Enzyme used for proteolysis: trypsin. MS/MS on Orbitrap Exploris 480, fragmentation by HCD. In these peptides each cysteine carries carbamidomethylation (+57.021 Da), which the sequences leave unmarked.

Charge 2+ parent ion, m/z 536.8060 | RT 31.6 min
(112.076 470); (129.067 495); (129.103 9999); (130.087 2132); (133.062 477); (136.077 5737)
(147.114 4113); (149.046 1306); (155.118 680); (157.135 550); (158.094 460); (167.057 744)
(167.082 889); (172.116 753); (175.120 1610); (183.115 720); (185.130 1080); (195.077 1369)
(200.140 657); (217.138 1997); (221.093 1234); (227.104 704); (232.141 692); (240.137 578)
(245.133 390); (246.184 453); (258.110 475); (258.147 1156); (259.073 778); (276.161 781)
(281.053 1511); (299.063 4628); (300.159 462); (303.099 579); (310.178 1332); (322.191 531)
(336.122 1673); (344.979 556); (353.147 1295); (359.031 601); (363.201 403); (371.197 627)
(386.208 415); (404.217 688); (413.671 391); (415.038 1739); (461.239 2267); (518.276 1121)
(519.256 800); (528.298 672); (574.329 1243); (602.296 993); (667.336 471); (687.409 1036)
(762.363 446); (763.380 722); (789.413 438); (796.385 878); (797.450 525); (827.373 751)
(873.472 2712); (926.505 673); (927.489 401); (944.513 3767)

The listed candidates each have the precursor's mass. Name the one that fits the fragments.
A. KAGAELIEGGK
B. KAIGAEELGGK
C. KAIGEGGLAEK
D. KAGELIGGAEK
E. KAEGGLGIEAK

(D)

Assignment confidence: confident, 99%
Ion assignments: 129.103 -> y1-H2O | 147.114 -> y1 | 944.513 -> y10 | 873.472 -> y9 | 461.239 -> y5 | 130.087 -> y1-NH3 | 574.329 -> y6 | 258.147 -> y2-H2O | 687.409 -> y7 | 276.161 -> y2 | 183.115 -> b2-NH3 | 404.217 -> y4 | 926.505 -> b10 | 528.298 -> precursor-NH3^2+ | 200.140 -> b2 | 371.197 -> internal AGEL | 240.137 -> b3-NH3 | 797.450 -> b9 | 258.110 -> internal AGE | 300.159 -> internal GEL | 386.208 -> b4 | 927.489 -> y10-NH3